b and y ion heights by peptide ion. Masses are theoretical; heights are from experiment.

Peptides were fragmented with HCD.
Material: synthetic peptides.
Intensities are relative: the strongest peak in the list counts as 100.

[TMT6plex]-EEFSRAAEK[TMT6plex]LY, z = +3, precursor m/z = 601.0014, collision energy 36
BEGIN PEAKS
m/z 182.081: 17 <y1>
m/z 295.165: 12 <y2>
m/z 359.213: 48 <b1>
m/z 439.732: 59 <b5++>
m/z 475.251: 11 <b6++>
m/z 488.255: 100 <b2>
m/z 510.769: 7 <b7++>
m/z 540.324: 12 <y7++>
m/z 575.291: 58 <b8++>
m/z 635.324: 87 <b3>
m/z 652.423: 71 <y3>
m/z 657.374: 75 <y9++>
m/z 721.896: 70 <y10++>
m/z 781.466: 63 <y4>
m/z 852.503: 67 <y5>
m/z 923.540: 73 <y6>
m/z 1020.531: 5 <b7>
m/z 1149.574: 25 <b8>
END PEAKS

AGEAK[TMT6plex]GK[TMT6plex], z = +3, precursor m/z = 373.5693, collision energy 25
BEGIN PEAKS
m/z 129.066: 19 <b2>
m/z 217.152: 3 <y2++>
m/z 258.108: 19 <b3>
m/z 329.146: 4 <b4>
m/z 343.705: 4 <b5++>
m/z 376.276: 39 <y1>
m/z 395.781: 81 <y3++>
m/z 431.300: 100 <y4++>
m/z 433.297: 72 <y2>
m/z 495.821: 37 <y5++>
m/z 524.332: 46 <y6++>
END PEAKS

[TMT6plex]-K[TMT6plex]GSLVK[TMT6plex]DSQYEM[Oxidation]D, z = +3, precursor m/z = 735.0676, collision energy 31
BEGIN PEAKS
m/z 134.045: 11 <y1>
m/z 281.080: 57 <y2>
m/z 294.218: 14 <b1++>
m/z 322.728: 5 <b2++>
m/z 366.244: 11 <b3++>
m/z 410.123: 14 <y3>
m/z 422.786: 27 <b4++>
m/z 472.321: 24 <b5++>
m/z 573.186: 11 <y4>
m/z 587.428: 8 <b1>
m/z 650.950: 32 <b6++>
m/z 708.463: 100 <b7++>
m/z 751.979: 24 <b8++>
m/z 788.277: 8 <y6>
m/z 816.008: 81 <b9++>
m/z 897.540: 49 <b10++>
m/z 943.634: 5 <b5>
m/z 962.061: 68 <b11++>
m/z 1260.562: 5 <y8>
END PEAKS

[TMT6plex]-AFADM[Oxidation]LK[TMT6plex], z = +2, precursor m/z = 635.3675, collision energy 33
BEGIN PEAKS
m/z 301.207: 82 <b1>
m/z 376.276: 48 <y1>
m/z 448.276: 40 <b2>
m/z 485.267: 1 <y6++>
m/z 489.360: 20 <y2>
m/z 519.313: 23 <b3>
m/z 634.340: 100 <b4>
m/z 636.395: 27 <y3>
m/z 751.422: 6 <y4>
m/z 781.375: 5 <b5>
m/z 822.459: 7 <y5>
m/z 894.459: 4 <b6>
m/z 969.528: 7 <y6>
END PEAKS

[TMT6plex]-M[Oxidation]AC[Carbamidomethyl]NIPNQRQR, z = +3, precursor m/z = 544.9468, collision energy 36
BEGIN PEAKS
m/z 175.119: 67 <y1>
m/z 230.143: 6 <y3++>
m/z 294.172: 6 <y4++>
m/z 303.178: 19 <y2>
m/z 377.206: 11 <b1>
m/z 399.720: 58 <y6++>
m/z 448.243: 33 <b2>
m/z 456.262: 14 <y7++>
m/z 513.284: 22 <y8++>
m/z 593.299: 14 <y9++>
m/z 608.273: 19 <b3>
m/z 628.817: 100 <y10++>
m/z 665.831: 6 <b9++>
m/z 701.380: 8 <y5>
m/z 722.316: 67 <b4>
m/z 798.433: 64 <y6>
m/z 835.400: 11 <b5>
END PEAKS

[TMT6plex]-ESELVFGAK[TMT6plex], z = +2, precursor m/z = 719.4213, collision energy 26
BEGIN PEAKS
m/z 359.213: 48 <b1>
m/z 376.276: 36 <y1>
m/z 446.245: 13 <b2>
m/z 447.313: 15 <y2>
m/z 504.334: 66 <y3>
m/z 575.287: 53 <b3>
m/z 651.403: 100 <y4>
m/z 688.371: 60 <b4>
m/z 750.471: 47 <y5>
m/z 787.440: 84 <b5>
m/z 863.555: 32 <y6>
m/z 934.508: 34 <b6>
m/z 991.530: 12 <b7>
m/z 992.598: 12 <y7>
m/z 1062.567: 16 <b8>
m/z 1079.630: 27 <y8>
END PEAKS

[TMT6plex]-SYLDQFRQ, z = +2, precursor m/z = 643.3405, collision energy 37
BEGIN PEAKS
m/z 147.076: 14 <y1>
m/z 303.178: 4 <y2>
m/z 317.202: 19 <b1>
m/z 450.246: 27 <y3>
m/z 480.266: 27 <b2>
m/z 570.306: 24 <b7++>
m/z 578.305: 79 <y4>
m/z 593.350: 32 <b3>
m/z 693.331: 6 <y5>
m/z 708.377: 100 <b4>
m/z 806.416: 10 <y6>
m/z 836.435: 30 <b5>
m/z 969.479: 11 <y7>
m/z 983.504: 13 <b6>
END PEAKS

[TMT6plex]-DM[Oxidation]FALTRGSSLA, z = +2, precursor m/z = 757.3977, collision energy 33
BEGIN PEAKS
m/z 203.139: 14 <y2>
m/z 290.171: 2 <y3>
m/z 345.197: 100 <b1>
m/z 492.233: 7 <b2>
m/z 540.789: 8 <b7++>
m/z 569.300: 2 <b8++>
m/z 590.326: 17 <y6>
m/z 639.301: 7 <b3>
m/z 656.332: 7 <b10++>
m/z 691.373: 13 <y7>
m/z 710.338: 13 <b4>
m/z 712.874: 7 <b11++>
m/z 804.457: 12 <y8>
m/z 823.422: 12 <b5>
m/z 875.495: 13 <y9>
m/z 924.470: 4 <b6>
m/z 1022.563: 16 <y10>
m/z 1169.598: 3 <y11>
m/z 1224.624: 2 <b9>
END PEAKS

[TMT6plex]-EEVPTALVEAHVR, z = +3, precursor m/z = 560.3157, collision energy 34
BEGIN PEAKS
m/z 175.119: 10 <y1>
m/z 206.127: 2 <y3++>
m/z 241.645: 4 <y4++>
m/z 274.187: 6 <y2>
m/z 306.167: 3 <y5++>
m/z 355.701: 11 <y6++>
m/z 359.213: 4 <b1>
m/z 411.246: 14 <y3>
m/z 412.243: 8 <y7++>
m/z 447.761: 3 <y8++>
m/z 482.283: 40 <y4>
m/z 488.255: 35 <b2>
m/z 546.812: 4 <y10++>
m/z 587.324: 100 <b3>
m/z 611.326: 79 <y5>
m/z 660.867: 5 <y12++>
m/z 684.377: 2 <b4>
m/z 710.394: 63 <y6>
m/z 785.424: 19 <b5>
m/z 823.478: 25 <y7>
m/z 856.461: 43 <b6>
m/z 894.516: 16 <y8>
m/z 969.545: 15 <b7>
m/z 995.563: 7 <y9>
m/z 1092.616: 2 <y10>
END PEAKS

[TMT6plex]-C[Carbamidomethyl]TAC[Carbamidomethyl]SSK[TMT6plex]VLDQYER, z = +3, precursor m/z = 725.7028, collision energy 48
BEGIN PEAKS
m/z 175.119: 100 <y1>
m/z 304.162: 11 <y2>
m/z 390.201: 46 <b1>
m/z 467.225: 10 <y3>
m/z 491.249: 29 <b2>
m/z 562.286: 24 <b3>
m/z 595.283: 62 <y4>
m/z 627.323: 17 <b7++>
m/z 676.857: 4 <b8++>
m/z 710.310: 5 <y5>
m/z 722.316: 11 <b4>
m/z 733.399: 1 <b9++>
m/z 790.912: 4 <b10++>
m/z 809.348: 6 <b5>
m/z 823.394: 5 <y6>
m/z 896.380: 6 <b6>
m/z 922.463: 3 <y7>
END PEAKS

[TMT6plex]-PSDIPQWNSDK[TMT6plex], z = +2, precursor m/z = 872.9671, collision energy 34
BEGIN PEAKS
m/z 376.276: 68 <y1>
m/z 414.255: 4 <b2>
m/z 491.303: 8 <y2>
m/z 529.282: 100 <b3>
m/z 578.335: 9 <y3>
m/z 642.366: 40 <b4>
m/z 692.378: 11 <y4>
m/z 867.477: 7 <b6>
m/z 878.457: 10 <y5>
m/z 1006.516: 4 <y6>
m/z 1053.557: 3 <b7>
m/z 1103.568: 37 <y7>
m/z 1216.652: 12 <y8>
m/z 1369.659: 8 <b10>
END PEAKS

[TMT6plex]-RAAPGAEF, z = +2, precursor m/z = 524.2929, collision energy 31
BEGIN PEAKS
m/z 166.086: 30 <y1>
m/z 295.129: 3 <y2>
m/z 313.203: 3 <b4++>
m/z 341.714: 8 <b5++>
m/z 377.232: 16 <b6++>
m/z 386.271: 5 <b1>
m/z 441.753: 100 <b7++>
m/z 457.308: 4 <b2>
m/z 520.240: 22 <y5>
m/z 528.346: 17 <b3>
m/z 591.277: 3 <y6>
m/z 682.420: 12 <b5>
m/z 753.457: 29 <b6>
m/z 882.500: 27 <b7>
END PEAKS